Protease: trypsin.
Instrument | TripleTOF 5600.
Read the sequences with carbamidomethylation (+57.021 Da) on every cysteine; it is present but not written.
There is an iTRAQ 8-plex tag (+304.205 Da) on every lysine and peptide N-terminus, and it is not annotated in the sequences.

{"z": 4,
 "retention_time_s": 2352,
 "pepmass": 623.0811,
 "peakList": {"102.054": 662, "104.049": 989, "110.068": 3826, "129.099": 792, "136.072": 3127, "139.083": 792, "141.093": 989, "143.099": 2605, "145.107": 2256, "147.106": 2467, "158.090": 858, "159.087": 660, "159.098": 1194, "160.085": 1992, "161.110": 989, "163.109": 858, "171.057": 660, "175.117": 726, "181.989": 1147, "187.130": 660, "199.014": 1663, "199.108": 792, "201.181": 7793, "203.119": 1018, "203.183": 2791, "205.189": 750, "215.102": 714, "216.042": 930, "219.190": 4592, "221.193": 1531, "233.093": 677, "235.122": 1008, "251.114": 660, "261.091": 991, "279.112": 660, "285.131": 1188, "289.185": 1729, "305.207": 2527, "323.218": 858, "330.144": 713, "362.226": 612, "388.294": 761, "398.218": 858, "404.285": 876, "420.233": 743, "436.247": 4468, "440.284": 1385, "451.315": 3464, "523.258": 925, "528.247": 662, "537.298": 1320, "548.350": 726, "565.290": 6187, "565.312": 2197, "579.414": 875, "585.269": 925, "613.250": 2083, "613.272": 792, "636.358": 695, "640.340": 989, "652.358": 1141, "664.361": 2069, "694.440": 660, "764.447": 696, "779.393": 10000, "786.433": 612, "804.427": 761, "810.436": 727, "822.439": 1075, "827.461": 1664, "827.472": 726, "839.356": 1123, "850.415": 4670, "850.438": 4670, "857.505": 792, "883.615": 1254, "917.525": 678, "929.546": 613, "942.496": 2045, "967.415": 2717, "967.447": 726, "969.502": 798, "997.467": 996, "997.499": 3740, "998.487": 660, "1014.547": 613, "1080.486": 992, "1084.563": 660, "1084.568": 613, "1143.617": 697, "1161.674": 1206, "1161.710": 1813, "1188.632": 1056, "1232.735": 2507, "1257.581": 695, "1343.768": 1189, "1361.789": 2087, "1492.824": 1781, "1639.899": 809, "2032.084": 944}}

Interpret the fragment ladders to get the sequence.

Precursor m/z = 623.0811, charge = 4+, neutral mass = 2488.295 Da.

Reading the y ions from the C-terminus, with water plus a proton (19.018) as the start:
y1 451.315: +432.297 = K(+304.21)
y2 883.615: +432.300 = K(+304.21)
y4 1161.710: +278.095 = possibly D + Y, or F + M, or M + M(+15.99)
y5 1232.735: +71.025 = A
y6 1361.789: +129.054 = E
y7 1492.824: +131.035 = M
y8 1639.899: +147.075 = F
From the final y ion to the whole peptide (MH+): 849.40 = an unresolved gap

The b series goes from the N-terminus, and its starting value is a proton (1.007):
b1 436.247: +435.240 = M with the terminal +304.21
b2 565.290: +129.043 = E
b3 664.361: +99.071 = V
b4 779.393: +115.032 = D
b5 850.438: +71.045 = A
b6 997.499: +147.061 = F
b8 1257.581: +260.082 = possibly E + M

Putting the steps together: MEVDAFMEA<278.095>KK. This is not a full sequence.

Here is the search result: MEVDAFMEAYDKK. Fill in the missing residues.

278.095 = YD (calculated 278.090)
Its calculated mass is 2488.311 Da, and the precursor gives 2488.295.

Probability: 99%
Annotation: {"imm(E)": 102.054, "b1": 436.247, "y1": 451.315, "a2": 537.298, "b2": 565.290, "a3": 636.358, "b3": 664.361, "b4": 779.393, "b5": 850.438, "y2": 883.615, "a6": 969.502, "b6": 997.499, "y4": 1161.710, "y5": 1232.735, "b8": 1257.581, "y6-18": 1343.768, "y6": 1361.789, "y7": 1492.824, "y8": 1639.899}